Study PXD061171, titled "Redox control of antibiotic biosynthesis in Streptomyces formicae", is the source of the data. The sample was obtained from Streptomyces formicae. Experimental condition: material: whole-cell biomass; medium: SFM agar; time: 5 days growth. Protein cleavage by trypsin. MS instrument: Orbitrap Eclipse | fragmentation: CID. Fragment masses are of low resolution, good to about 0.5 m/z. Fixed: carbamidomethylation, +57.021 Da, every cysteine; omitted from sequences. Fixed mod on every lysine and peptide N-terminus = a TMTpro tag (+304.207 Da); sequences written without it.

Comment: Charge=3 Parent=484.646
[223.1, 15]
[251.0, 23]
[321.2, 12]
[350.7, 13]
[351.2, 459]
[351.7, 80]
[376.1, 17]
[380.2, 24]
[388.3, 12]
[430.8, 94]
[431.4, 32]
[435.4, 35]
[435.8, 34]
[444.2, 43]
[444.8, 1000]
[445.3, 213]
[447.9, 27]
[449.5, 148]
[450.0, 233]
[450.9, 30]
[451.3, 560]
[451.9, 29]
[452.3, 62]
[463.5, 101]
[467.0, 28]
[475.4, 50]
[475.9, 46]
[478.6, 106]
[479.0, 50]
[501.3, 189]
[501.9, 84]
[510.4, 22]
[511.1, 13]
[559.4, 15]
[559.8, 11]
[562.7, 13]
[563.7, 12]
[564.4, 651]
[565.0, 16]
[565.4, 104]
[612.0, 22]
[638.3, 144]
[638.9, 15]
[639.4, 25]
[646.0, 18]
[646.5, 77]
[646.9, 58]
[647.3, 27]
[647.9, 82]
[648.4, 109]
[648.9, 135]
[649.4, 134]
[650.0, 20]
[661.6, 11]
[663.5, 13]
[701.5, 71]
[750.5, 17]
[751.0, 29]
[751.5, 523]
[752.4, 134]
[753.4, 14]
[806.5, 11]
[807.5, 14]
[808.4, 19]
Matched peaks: 351.2 [y3(2+)], 435.8 [b5-H2O(2+)], 444.8 [b5(2+)], 451.3 [y1], 475.4 [b2], 501.3 [b6(2+)], 564.4 [y2], 638.3 [b3], 701.5 [y3], 751.5 [b4], 752.4 [b4 isotope]
Proposed peptide: IGYLHLK (prob. 0.65) or LGYLHIK (prob. 0.30)
Precursor neutral mass: 1450.916 Da